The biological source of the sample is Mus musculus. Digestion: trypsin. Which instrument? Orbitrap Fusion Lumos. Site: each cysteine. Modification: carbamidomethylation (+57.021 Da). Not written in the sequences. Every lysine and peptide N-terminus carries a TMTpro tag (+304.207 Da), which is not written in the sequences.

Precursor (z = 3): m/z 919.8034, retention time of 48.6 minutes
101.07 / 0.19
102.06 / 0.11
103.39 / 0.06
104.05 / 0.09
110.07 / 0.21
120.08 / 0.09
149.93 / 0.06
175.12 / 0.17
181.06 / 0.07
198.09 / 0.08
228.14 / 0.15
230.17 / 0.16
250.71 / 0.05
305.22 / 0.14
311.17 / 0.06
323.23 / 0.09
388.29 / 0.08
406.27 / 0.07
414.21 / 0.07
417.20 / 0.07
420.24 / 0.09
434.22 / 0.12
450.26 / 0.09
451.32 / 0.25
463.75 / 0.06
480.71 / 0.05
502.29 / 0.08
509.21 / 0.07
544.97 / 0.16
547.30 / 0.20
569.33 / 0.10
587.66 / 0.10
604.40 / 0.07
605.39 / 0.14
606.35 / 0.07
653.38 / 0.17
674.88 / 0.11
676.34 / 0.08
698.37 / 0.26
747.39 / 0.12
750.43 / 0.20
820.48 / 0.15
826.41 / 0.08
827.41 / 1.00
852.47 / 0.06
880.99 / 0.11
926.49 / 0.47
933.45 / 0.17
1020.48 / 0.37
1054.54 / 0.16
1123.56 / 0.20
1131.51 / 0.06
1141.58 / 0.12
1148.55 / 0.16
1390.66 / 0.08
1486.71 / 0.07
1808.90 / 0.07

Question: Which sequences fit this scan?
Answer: TYEEVQSIINQQSGEAEICVR, probability 90%

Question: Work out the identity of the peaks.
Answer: imm Q (101.07), imm E (102.06), y1 (175.12), internal-VQ (228.14), tag ion (305.22), b1 (406.27), y3-NH3 (417.20), y3 (434.22), y4 (547.30), b2 (569.33), y5 (676.34), b3 (698.37), y6 (747.39), b4 (827.41), b5 (926.49), y8 (933.45), y9 (1020.48), b6 (1054.54), b7-H2O (1123.56), y10-NH3 (1131.51), b7 (1141.58), y10 (1148.55), y12 (1390.66), y13-NH3 (1486.71)

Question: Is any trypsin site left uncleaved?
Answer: None present.